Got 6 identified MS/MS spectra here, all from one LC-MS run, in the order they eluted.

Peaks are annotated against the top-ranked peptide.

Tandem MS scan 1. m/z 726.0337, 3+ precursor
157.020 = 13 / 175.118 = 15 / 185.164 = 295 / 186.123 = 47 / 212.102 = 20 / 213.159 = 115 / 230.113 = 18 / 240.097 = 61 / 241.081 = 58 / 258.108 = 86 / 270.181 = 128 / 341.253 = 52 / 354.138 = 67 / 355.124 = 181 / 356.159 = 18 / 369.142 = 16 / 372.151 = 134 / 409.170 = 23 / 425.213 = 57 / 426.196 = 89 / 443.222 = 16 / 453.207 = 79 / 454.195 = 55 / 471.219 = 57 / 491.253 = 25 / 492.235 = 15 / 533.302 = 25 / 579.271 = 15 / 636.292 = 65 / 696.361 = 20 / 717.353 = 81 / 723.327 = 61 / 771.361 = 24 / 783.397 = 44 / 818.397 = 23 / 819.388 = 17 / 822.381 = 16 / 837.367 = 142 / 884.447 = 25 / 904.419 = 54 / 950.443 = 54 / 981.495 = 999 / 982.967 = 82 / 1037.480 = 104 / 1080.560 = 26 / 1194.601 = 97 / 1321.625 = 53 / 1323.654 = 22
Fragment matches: a2 at 185.16 | y9 at 837.37 | b3 at 270.18 | b2 at 213.16 | y11 at 1037.48 | y7 at 636.29 | y8 at 723.33 | y19²⁺ at 904.42 | y10 at 950.44 | y14 at 1321.63 | y17²⁺ at 818.40 | y6 at 579.27 | y5 at 492.24
Proposed peptide: LVGVGN(+0.98)GKEGNISINSGSGNSSK - probable, 90%
Theoretical neutral mass: 2175.0768 Da

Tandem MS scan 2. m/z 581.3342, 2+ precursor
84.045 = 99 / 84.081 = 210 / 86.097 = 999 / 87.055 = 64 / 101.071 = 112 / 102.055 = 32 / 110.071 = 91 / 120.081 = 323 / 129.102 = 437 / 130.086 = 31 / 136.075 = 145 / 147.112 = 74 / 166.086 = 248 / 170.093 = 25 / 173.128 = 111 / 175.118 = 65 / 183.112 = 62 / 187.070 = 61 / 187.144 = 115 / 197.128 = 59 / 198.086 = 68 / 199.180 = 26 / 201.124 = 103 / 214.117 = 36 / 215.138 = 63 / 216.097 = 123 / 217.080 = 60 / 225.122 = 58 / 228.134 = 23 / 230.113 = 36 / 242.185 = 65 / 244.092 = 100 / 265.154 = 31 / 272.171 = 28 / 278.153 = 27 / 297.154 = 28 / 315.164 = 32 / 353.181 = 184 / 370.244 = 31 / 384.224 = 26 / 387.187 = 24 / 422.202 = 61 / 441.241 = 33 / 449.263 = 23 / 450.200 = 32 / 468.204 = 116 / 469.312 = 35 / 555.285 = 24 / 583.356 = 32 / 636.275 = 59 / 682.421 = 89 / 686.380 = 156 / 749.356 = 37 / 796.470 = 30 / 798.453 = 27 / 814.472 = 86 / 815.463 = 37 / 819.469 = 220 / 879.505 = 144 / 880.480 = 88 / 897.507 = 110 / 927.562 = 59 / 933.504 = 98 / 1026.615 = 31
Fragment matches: imm L/I at 86.10 | imm F at 120.08 | y1 at 166.09 | imm K-NH3 at 84.08 | b8-H2O at 879.51 | imm Q at 101.07 | b8 at 897.51 | imm Q-NH3 at 84.05 | b6 at 682.42 | b8-NH3 at 880.48 | b2 at 242.19 | imm N at 87.06 | b4 at 469.31 | b5 at 583.36 | internal-VNT at 315.16 | b3 at 370.24 | y2 at 265.15 | b7 at 796.47 | internal-VNT-H2O at 297.15 | b8²⁺ at 449.26
Proposed peptide: LKQVNVNTVF - secure, 99%
Theoretical neutral mass: 1160.6554 Da
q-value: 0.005
Specificity: one end was not made by the enzyme

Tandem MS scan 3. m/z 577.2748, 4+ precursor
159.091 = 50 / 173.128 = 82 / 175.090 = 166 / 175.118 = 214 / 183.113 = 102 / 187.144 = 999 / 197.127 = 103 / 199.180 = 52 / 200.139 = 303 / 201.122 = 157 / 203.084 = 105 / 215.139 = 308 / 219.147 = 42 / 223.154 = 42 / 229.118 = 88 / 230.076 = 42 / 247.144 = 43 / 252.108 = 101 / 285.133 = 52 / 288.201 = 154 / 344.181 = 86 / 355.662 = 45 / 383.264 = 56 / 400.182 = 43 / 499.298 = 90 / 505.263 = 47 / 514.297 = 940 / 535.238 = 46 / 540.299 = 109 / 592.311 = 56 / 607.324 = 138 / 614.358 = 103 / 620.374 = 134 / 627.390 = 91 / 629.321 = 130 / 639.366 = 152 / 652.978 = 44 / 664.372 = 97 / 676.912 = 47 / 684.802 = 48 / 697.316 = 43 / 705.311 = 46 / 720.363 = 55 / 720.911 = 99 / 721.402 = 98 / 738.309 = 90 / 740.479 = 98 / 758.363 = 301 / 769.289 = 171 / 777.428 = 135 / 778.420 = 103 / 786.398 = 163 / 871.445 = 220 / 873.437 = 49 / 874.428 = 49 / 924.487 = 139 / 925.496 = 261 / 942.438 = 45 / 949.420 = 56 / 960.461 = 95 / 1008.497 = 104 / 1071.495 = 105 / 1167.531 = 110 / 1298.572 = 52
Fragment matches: y4 at 514.30 | y6 at 758.36 | y7 at 871.45 | y1 at 175.12 | a2 at 175.09 | y5 at 629.32 | b2 at 203.08 | y8 at 1008.50 | b6 at 738.31 | b11 at 1298.57 | y16³⁺ at 652.98
Proposed peptide: MAFHNHLNDFAHIEDPLER - secure, 99%
Theoretical neutral mass: 2305.0698 Da
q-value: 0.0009
Specificity: one end was not made by the enzyme

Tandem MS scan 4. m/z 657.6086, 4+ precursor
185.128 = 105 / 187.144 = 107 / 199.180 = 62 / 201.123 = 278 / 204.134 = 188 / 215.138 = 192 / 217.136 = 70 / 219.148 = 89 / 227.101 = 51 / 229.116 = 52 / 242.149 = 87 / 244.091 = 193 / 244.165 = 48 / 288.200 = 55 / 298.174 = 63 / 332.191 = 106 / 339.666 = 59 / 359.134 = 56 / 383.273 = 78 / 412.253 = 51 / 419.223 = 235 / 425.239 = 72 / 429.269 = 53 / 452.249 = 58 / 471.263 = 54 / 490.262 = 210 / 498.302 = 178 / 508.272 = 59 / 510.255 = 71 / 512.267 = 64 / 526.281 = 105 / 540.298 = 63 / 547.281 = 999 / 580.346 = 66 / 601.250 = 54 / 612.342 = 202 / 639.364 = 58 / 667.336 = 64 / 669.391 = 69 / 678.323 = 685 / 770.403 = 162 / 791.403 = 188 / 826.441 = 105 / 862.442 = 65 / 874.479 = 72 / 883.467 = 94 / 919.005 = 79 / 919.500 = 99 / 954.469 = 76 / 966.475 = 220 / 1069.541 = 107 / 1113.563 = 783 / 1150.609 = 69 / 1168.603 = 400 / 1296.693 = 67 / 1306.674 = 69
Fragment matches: y7 at 547.28 | y8 at 678.32 | b10 at 1168.60 | internal-LN(+0.98)-CO at 201.12 | y5 at 419.22 | y6 at 490.26 | b5 at 612.34 | internal-TL at 215.14 | y9 at 791.40 | y2 at 204.13 | b4 at 498.30 | b9 at 1069.54 | internal-TL-CO at 187.14 | y4 at 332.19 | b7 at 826.44 | internal-AL at 185.13 | b17²⁺ iso1 at 919.50 | b8 at 883.47 | b17²⁺ at 919.01 | b3 at 383.27 | b16-H2O²⁺ at 874.48 | b10-H2O at 1150.61 | b11 at 1296.69 | y10 at 862.44 | y8²⁺ at 339.67 | internal-DGW at 359.13 | internal-LN(+0.98) at 229.12
Proposed peptide: RILN(+0.98)NVDGWVKPGTLTALMGASGAGK - probable, 85%
Theoretical neutral mass: 2626.3901 Da
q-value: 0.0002

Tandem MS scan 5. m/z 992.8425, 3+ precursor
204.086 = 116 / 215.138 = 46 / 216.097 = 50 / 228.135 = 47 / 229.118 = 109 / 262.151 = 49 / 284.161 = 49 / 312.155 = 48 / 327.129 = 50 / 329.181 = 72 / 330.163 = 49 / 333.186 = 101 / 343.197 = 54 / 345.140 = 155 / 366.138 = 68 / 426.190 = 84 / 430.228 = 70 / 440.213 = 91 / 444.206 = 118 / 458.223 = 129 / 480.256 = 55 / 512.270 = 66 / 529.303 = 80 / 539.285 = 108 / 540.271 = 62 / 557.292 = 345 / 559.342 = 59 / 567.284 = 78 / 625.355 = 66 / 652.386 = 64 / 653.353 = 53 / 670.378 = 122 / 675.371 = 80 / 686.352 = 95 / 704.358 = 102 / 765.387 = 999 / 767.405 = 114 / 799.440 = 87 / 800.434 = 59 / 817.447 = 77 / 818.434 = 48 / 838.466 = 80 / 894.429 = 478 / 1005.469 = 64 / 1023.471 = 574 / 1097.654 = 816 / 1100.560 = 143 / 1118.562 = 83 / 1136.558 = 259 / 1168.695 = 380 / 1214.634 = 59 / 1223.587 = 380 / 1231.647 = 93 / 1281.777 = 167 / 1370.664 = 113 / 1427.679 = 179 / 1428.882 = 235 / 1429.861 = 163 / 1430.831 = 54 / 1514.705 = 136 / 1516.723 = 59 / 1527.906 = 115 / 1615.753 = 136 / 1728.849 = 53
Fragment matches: y7 at 765.39 | y8 at 894.43 | b2 at 229.12 | y3 at 333.19 | y5 at 567.28 | y4 at 480.26 | y2 at 262.15 | b3 at 330.16 | b3-H2O at 312.16
Proposed peptide: DLTKLLYETALLTSGFSLDEPTSFASR at M+1 - probable, 90%
Theoretical neutral mass: 2974.5175 Da
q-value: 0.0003

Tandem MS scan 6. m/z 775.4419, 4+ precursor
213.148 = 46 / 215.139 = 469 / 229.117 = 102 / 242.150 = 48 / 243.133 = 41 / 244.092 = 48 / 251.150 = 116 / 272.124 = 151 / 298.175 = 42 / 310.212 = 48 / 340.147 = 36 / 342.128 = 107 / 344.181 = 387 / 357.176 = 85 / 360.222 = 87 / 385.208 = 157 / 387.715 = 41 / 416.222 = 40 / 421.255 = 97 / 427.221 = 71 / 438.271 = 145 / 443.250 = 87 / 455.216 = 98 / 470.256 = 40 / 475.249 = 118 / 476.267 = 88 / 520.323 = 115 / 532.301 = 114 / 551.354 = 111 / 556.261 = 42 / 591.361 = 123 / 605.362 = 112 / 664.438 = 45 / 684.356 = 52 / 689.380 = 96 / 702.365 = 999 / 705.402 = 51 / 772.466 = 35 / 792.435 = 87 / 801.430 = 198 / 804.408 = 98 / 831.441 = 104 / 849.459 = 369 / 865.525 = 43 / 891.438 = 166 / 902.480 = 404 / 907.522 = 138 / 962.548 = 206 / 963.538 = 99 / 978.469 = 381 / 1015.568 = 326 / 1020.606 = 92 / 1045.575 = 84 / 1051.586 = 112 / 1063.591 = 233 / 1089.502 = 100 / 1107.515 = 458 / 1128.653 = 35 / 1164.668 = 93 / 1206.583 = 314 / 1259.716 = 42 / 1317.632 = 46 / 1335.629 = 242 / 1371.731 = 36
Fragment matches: y6 at 702.37 | internal-IT at 215.14 | y8 at 902.48 | b10 at 849.46 | y9 at 1015.57 | b12 at 1063.59 | b11 at 962.55 | y7 at 801.43 | internal-PVLQ at 438.27 | b6 at 591.36 | b2 at 251.15 | b5 at 520.32 | b12²⁺ at 532.30 | internal-PVLQI at 551.35 | internal-PED at 342.13 | b10-H2O at 831.44 | internal-DL at 229.12 | internal-PEDL at 455.22 | b4 at 421.26 | y4 at 476.27 | b9 at 792.44 | internal-LNE at 357.18 | b12-H2O at 1045.58 | internal-TVPE at 427.22 | y6-H2O at 684.36 | b8 at 705.40 | internal-LQ at 242.15 | internal-NE at 244.09 | internal-PVL at 310.21 | internal-PVLQIL at 664.44 | internal-PEDLT at 556.26 | b14 at 1259.72 | internal-TPV at 298.18 | b9-H2O²⁺ at 387.72 | internal-EI at 243.13 | b10-H2O²⁺ at 416.22 | y12 at 1371.73 | y10 at 1128.65
Proposed peptide: HLGIVAGGSGITPVLQILNEIITVPEDLTK at M+1 - probable, 90%; HLGIVAGGSGITPVLQ(+0.98)ILNEIITVPEDLTK - outside chance, 5%
Theoretical neutral mass: 3096.7435 Da
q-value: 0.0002

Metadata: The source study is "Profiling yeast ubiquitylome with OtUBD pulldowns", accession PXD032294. The material is from Saccharomyces cerevisiae. Experimental condition: material: whole cell lysate, affinity pulldown eluate; medium: YPD; time: mid-exponential phase. The peptides come from proteins digested with trypsin. Which instrument? Q Exactive.